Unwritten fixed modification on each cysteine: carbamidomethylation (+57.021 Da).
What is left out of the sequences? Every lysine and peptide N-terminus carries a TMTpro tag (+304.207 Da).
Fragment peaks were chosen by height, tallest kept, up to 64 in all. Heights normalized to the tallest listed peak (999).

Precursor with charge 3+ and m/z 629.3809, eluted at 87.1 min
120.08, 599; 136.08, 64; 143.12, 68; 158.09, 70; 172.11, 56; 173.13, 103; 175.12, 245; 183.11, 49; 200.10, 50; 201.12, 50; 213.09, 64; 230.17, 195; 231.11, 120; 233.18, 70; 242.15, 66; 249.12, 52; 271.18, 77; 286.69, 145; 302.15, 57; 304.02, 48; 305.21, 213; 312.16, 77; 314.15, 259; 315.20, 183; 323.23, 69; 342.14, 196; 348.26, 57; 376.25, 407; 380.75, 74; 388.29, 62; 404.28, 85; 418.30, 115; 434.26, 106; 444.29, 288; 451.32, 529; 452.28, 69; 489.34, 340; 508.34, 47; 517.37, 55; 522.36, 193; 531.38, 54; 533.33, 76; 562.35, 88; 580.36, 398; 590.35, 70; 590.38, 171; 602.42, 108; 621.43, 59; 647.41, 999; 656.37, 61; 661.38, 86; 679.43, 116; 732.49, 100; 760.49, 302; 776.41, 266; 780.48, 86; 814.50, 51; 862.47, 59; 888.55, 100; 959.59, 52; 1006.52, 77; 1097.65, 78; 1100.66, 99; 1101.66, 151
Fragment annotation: 120.08 F immonium, 172.11 int(QA-CO), 173.13 int(TV-CO), 183.11 int(TV-H2O), 200.10 int(QA), 201.12 int(TV), 231.11 int(FT-H2O), 242.15 int(IQ), 249.12 int(FT), 305.21 intact tag, 348.26 a1, 376.25 b1, 451.32 y1, 489.34 b2, 562.35 y2-H2O, 580.36 y2, 590.38 b3, 647.41 b4, 679.43 y3, 732.49 a5, 760.49 b5, 780.48 y4, 888.55 b6, 959.59 b7
Candidate sequences:
#1 AITGIQAFTVEK, 99%
Formula: C74[13C]14H146N16[15N]4O24
Calculated mass: 1885.1170 Da
Error: +2.1 ppm
Share of listed intensity explained: 54%
Cleavages seen: 11 of 11
Source protein: Glutaryl-CoA dehydrogenase, mitochondrial (Gcdh, A6IY64)
Location: 436-447
Taxon: Rattus norvegicus
Stretches of unproven order: none

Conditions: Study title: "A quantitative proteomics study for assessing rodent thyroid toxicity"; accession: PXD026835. The material is from Rattus norvegicus. Experimental condition: strain: Wistar (RjHan:WI), male; material: liver; fraction: 1. The enzyme used for digestion was trypsin. Instrument = Q Exactive HF; fragmentation = HCD.